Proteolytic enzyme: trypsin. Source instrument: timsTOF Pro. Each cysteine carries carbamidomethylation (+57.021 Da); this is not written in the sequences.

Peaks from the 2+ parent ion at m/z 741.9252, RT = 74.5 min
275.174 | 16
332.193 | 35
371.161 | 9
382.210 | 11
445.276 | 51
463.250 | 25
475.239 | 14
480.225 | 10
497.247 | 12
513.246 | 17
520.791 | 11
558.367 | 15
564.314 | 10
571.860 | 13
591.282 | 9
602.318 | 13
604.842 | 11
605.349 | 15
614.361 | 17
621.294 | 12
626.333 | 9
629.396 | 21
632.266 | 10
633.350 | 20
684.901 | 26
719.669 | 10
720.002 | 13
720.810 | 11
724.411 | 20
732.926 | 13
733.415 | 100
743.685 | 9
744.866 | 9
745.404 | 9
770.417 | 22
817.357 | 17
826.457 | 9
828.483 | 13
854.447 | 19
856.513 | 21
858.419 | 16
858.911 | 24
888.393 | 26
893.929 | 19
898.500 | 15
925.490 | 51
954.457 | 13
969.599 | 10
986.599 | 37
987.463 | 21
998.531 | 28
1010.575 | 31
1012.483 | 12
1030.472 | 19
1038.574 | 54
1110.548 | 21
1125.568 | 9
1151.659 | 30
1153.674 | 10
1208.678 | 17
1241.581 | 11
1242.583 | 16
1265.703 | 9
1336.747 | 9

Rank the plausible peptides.
NPERPFLAILGGAK
Match confidence: 0.99

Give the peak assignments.
mz,ion
733.42,p-NH3++
1038.57,b9
925.49,b8
445.28,y5
986.60,y10
332.19,y4
1010.58,a9
1151.66,b10
684.90,y13++
463.25,b8++
629.40,y7
633.35,b12++
854.45,b7
1208.68,b11
275.17,y3
605.35,b11++ 13C
558.37,y6
571.86,y11++
732.93,p-H2O++
497.25,b4
604.84,b11++
480.23,b4-NH3
1336.75,b13
1265.70,b12
826.46,a7

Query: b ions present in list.
b4, b7, b8, b9, b10, b11, b12 and b13.

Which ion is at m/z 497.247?
That peak, m/z 497.247, is b4: the first 4 residues (NPER), charge 1+.

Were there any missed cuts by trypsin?
No missed sites.

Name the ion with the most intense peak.
It is p-NH3++ at m/z 733.415: the whole peptide after loss of ammonia.